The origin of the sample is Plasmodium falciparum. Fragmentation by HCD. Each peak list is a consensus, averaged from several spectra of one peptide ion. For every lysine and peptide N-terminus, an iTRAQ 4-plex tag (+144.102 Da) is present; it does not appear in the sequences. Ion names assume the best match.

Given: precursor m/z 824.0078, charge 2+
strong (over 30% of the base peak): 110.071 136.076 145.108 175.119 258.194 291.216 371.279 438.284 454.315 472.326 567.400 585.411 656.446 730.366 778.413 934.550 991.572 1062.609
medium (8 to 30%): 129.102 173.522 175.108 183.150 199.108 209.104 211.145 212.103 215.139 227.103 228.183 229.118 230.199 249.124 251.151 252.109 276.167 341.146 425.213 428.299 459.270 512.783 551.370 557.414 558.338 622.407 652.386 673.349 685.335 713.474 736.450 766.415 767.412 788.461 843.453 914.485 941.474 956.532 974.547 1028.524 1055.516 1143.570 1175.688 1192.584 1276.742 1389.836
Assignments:
- 145.108: cleaved tag
- 199.108: int(PT)
- 215.139: int(IT)
- 230.199: a1
- 258.194: b1
- 291.216: y1
- 371.279: b2
- 438.284: y2
- 454.315: b3-H2O
- 459.270: y7-NH3++
- 472.326: b3
- 551.370: y3
- 557.414: a4
- 567.400: b4-H2O
- 585.411: b4
- 622.407: y4
- 656.446: b5
- 713.474: b6
- 736.450: y5
- 934.550: y7
- 974.547: y8-NH3
- 991.572: y8
- 1062.609: y9
- 1175.688: y10
- 1276.742: y11
- 1389.836: y12
Possible identities:
#1 IITLAGPTNAIFK (0.99)
Formula: C72[13C]6H131N17[15N]2O19
Calculated monoisotopic mass: 1646.0011 Da
Backbone bonds with an ion: 11 of 12